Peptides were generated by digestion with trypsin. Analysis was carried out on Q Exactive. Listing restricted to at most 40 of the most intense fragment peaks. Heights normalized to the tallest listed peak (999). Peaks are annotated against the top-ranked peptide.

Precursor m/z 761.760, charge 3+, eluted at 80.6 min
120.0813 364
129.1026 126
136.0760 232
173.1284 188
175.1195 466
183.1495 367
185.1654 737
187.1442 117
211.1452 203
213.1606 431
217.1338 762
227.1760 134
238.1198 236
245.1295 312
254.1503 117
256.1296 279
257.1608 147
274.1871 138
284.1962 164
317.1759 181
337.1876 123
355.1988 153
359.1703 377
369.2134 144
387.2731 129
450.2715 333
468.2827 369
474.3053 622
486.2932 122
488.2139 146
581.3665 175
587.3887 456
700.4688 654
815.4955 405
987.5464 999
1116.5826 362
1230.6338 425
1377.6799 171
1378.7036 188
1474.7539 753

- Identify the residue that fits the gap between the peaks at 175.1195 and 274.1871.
  For a gap of 99.0676, the match is valine (V), with residue mass 99.0684.

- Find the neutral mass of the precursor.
  2282.258 Da; that is (m/z − 1.00728) times 3.

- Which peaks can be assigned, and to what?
  175.1195 (y1), 274.1871 (y2), 387.2731 (y3), 474.3053 (y4), 587.3887 (y5), 700.4688 (y6), 815.4955 (y7), 987.5464 (y9), 1116.5826 (y10), 1230.6338 (y11), 1377.6799 (y12), 1474.7539 (y13), 213.1606 (b2), 284.1962 (b3), 486.2932 (b5), 257.1608 (y2-17), 468.2827 (b5-18), 581.3665 (b6-18), 185.1654 (a2), 183.1495 (internal IP-28), 211.1452 (internal IP), 217.1338 (internal PF-28), 227.1760 (internal LI), 245.1295 (internal PF), 359.1703 (internal PFN), 488.2139 (internal PFNE), 120.0813 (imm F)

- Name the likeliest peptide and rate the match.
  IVATTIPIPFNEGDDLISIVR - 0.99

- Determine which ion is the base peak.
  m/z 987.5464, ion y9, the last 9 residues (GDDLISIVR), charge 1+.